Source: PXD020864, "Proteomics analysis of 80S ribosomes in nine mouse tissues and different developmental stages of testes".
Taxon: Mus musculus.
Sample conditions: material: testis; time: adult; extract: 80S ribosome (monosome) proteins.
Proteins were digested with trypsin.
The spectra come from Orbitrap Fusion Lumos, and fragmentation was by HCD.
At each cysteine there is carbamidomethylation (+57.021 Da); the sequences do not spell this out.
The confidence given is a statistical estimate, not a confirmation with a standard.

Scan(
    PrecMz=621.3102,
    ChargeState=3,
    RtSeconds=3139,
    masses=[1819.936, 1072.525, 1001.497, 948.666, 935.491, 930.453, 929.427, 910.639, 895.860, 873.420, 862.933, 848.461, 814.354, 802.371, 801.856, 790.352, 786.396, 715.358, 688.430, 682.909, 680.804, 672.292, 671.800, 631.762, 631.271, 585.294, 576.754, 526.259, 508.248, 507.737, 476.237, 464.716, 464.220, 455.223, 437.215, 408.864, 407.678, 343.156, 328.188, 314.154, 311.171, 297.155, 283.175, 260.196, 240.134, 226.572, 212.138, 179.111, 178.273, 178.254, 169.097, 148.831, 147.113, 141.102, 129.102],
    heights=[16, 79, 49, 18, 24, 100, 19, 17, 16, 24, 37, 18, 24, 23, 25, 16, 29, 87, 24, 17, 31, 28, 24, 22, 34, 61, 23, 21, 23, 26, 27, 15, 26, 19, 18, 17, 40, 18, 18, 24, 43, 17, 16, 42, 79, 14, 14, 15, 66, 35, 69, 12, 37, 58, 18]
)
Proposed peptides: {"HFRDEELSCSVLELK": "almost certain"}
Mods: only the fixed ones | Elemental formula: C80H128N22O27S | Monoisotopic mass: 1860.9040 Da | Mass error: +2.6 ppm | Measured neutral mass: 1860.909 Da | Residues the ladder does not order: F2-E5, L12-E13
Peak assignments:
y2 260.196
b6++ 407.678
y1 147.113
y14++ 862.933
b10++ 631.271
b11++ 680.804
b11-NH3++ 672.292
b7++ 464.220
b8++ 507.737
b13++ 801.856
b11-H2O++ 671.800
y8 935.491
b6 814.354
y6 688.430
y1-H2O 129.102
b5++ 343.156
y7 848.461